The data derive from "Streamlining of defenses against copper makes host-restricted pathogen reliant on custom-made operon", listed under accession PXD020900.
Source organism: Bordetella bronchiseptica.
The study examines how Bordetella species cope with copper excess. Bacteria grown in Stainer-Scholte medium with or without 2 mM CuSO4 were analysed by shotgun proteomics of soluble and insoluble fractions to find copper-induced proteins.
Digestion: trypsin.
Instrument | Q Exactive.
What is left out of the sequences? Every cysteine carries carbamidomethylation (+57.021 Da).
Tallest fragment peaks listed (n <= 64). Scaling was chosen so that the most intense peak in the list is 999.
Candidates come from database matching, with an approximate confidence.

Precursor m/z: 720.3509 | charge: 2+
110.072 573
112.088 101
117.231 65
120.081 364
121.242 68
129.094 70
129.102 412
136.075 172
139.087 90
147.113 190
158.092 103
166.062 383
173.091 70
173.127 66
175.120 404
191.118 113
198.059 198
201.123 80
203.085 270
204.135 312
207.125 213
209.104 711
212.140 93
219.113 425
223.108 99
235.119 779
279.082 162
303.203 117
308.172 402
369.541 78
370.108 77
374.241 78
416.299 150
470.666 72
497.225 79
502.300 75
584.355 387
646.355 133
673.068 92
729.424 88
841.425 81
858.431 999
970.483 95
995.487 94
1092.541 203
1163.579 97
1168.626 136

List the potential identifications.
- FAEPHPDDDKIR	very high, 99%

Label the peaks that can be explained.
110.072 is imm H | 112.088 is imm R-NH3 | 120.081 is imm F | 158.092 is y(1)-NH3 | 175.120 is y(1) | 191.118 is a(2) | 219.113 is b(2) | 416.299 is y(3) | 646.355 is y(5) | 858.431 is y(7) | 995.487 is y(8) | 1092.541 is y(9)

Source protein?
Oxidoreductase, NAD-binding domain protein (L490_5013, A0ABR4RGN3), residues 276 to 287.

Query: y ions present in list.
y1, y3, y5, y7, y8 and y9.

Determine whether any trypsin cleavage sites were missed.
The peptide has 1, after K10.

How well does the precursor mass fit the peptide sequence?
A theoretical m/z of 720.3493 puts the error at +2.2 ppm.